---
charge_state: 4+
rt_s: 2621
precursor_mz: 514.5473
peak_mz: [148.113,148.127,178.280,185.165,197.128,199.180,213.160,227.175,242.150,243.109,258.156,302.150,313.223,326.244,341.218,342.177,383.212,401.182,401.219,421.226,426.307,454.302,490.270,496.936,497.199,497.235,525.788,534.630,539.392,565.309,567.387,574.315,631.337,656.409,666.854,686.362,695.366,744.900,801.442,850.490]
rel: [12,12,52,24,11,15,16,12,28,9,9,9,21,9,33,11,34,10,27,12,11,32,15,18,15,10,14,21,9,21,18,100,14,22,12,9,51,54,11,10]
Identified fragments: 656.409 y6 | 850.490 y8 +GH | 490.270 y9(2+) +E | 525.788 y10(2+) +A | 574.315 y11(2+) +P | 383.212 y11(3+) | 631.337 y12(2+) +N | 421.226 y12(3+) | 666.854 y13(2+) +A | 695.366 y14(2+) +G | 744.900 y15(2+) +V | 496.936 y15(3+) | 801.442 y16(2+) +I | 534.630 y16(3+) | 242.150 b3 +AGL | 341.218 b4 +V | 454.302 b5 +I | 567.387 b6 +I | 258.156 y2-H2O | 565.309 y11-H2O(2+) | 686.362 y14-H2O(2+) | 313.223 a4 | 426.307 a5 | 539.392 a6 | 185.165 int LV-CO | 197.128 int PV | 199.180 int II-CO | 213.160 int LV | 227.175 int II | 243.109 int GAN | 326.244 int LVI | 342.177 int VGAN
ID: AGLVIIVGANPAEGHPVLATR (99%)
Mods: none
Formula: C92H155N27O26
Calculated mass: 2054.1637 Da
Explained intensity: 82%
Bond coverage: 12 of 20
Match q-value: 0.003
Source protein: Putative formate dehydrogenase YrhE (yrhE, Q795Y4)
Order not fixed by the main ion series: A1-L3, G14-H15, P16-R21

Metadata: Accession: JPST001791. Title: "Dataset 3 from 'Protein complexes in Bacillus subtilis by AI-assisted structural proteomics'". This sample is of Bacillus subtilis subsp. subtilis str. 168 origin. Experimental condition: strain: 168; material: cells, soluble proteome; treatment: in-cell crosslinking with DSSO; extract: crosslinked peptides enriched by cation exchange and size exclusion chromatography. Digested with trypsin. Measurements were performed with Orbitrap Fusion Lumos as the instrument.